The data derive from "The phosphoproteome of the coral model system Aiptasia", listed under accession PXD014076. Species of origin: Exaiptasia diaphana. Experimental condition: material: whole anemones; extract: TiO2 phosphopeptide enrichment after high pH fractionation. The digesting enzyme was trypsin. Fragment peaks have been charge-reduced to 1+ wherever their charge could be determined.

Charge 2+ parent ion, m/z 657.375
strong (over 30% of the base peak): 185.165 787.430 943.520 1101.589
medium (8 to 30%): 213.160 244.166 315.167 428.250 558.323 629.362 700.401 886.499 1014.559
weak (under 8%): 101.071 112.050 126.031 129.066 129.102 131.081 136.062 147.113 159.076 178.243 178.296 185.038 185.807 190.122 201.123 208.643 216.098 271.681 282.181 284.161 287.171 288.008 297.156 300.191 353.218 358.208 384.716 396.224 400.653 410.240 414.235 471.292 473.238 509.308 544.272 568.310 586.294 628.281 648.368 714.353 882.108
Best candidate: VISAGVSAASLNPK
Estimated confidence: high, 99%
Modifications: none
Elemental formula: C57H100N16O19
Share of listed intensity explained: 87%
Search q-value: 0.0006
From protein: Uncharacterized protein (A0A913Y885)
Protein positions: 232-245
Protein's organism: Exaiptasia diaphana
Interpreted peaks:
147.113	y1 +K
244.166	y2 +P
358.208	y3 +N
471.292	y4 +L
558.323	y5 +S
629.362	y6 +A
700.401	y7 +A
787.430	y8 +S
886.499	y9 +V
943.520	y10 +G
1014.559	y11 +A
1101.589	y12 +S
213.160	b2 +VI
300.191	b3 +S
428.250	b5 +AG
129.102	y1-H2O
282.181	b3-H2O
353.218	b4-H2O
410.240	b5-H2O
509.308	b6-H2O
185.165	a2
648.368	precursor-H2O++
101.071	int(AG-CO)
129.066	int(AG)
131.081	int(SA-CO)
159.076	int(SA)
201.123	int(IS)
216.098	int(SAG)
297.156	int(SLN-H2O)
315.167	int(SLN)